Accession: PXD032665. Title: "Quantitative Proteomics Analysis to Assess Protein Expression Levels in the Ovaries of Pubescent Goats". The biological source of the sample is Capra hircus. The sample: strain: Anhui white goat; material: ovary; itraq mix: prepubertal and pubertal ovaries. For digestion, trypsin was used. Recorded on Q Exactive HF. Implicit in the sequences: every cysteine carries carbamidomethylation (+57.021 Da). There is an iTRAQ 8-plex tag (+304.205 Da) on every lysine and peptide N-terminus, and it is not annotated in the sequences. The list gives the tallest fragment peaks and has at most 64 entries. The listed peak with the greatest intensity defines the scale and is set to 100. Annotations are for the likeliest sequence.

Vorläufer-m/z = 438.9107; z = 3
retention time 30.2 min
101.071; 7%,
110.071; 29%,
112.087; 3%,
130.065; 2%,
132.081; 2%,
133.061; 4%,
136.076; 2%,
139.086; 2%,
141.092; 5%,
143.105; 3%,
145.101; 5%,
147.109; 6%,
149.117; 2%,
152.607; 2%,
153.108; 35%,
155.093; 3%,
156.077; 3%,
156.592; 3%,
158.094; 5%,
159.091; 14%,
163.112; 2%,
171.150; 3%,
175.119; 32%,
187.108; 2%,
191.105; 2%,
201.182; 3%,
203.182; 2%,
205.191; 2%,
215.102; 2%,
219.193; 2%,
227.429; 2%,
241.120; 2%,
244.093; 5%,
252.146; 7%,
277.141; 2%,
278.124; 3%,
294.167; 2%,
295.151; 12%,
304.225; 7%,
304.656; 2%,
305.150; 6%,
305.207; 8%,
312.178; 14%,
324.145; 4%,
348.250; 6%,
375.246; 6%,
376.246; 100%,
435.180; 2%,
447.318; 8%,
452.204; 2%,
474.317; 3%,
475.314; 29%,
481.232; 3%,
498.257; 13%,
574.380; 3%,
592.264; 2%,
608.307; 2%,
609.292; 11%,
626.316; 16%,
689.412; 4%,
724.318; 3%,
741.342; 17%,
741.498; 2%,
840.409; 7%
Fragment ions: 101.071 = Imm-Q, 110.071 = Imm-H, 112.087 = Imm-R-NH3, 156.592 = y2(2+), 158.094 = y1-NH3, 159.091 = Imm-W, 175.119 = y1, 187.108 = int(VD-CO), 215.102 = int(VD), 241.120 = y3-NH3(2+), 244.093 = int(DQ), 294.167 = y2-H2O, 295.151 = y2-NH3, 305.150 = y4-NH3(2+), 312.178 = y2, 324.145 = int(WH), 348.250 = a1, 376.246 = b1, 447.318 = a2, 452.204 = int(QWH), 475.314 = b2, 481.232 = y3-NH3, 498.257 = y3, 574.380 = b3, 608.307 = y4-H2O, 609.292 = y4-NH3, 626.316 = y4, 689.412 = b4, 724.318 = y5-NH3, 741.342 = y5, 840.409 = y6
Likeliest peptide: AVVDQWHR, high, 99%
Mods: only the fixed ones | Chemical formula: C52[13C]7H91N18[15N]O15 | Mass error: -3.4 ppm | Explained intensity: 73% | Residues whose order the peaks leave open: none